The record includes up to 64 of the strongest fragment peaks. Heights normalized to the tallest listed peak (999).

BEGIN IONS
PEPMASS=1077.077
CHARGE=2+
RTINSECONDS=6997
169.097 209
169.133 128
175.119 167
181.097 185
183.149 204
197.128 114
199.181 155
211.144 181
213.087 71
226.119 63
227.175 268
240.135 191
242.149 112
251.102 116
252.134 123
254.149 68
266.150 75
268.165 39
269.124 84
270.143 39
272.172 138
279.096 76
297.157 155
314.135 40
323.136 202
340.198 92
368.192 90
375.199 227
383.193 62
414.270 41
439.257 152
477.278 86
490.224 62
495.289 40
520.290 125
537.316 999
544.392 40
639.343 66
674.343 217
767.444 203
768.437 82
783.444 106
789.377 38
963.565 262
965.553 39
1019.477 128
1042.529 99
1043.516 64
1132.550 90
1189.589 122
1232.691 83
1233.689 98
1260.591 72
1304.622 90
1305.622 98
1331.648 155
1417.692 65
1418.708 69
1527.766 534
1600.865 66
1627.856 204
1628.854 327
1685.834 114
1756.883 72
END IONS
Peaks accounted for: 175.119 = y1, 375.199 = y3, 490.224 = y4, 674.343 = y6, 789.377 = y7, 1019.477 = y9, 1132.550 = y10, 1331.648 = y12, 1527.766 = y14, 1685.834 = y16, 227.175 = b2, 199.181 = a2, 268.165 = PVA internal
Best match: ILLQGTPVAQLTEDAIDAER (0.99)
Molecular formula: C93H157N25O33 | Calculated monoisotopic mass: 2152.1376 Da | Cleavages seen: 11 of 19 | From protein: Complement C3 (C3, A0ABI8ASK7) | Protein positions: 981-1000
Apparently also in the isolation window: KPAAGLSAAPVPTAPAAGAPLLDFGSDFVPPAPR/3 at m/z 1076.25, with 272.172 = y2, 537.316 = y5, 767.444 = b9, 963.565 = b11, 1042.529 = y10, 1304.622 = y12, 1627.856 = y15

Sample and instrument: Sampled organism(s): Felis catus. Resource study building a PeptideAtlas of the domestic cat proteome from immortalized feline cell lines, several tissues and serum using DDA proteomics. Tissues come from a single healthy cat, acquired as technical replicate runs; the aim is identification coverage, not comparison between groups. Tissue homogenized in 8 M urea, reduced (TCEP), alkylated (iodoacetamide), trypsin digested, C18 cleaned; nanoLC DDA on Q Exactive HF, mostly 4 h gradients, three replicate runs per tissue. enzyme=trypsin. Acquisition details: instrument Q Exactive HF, fragmentation HCD.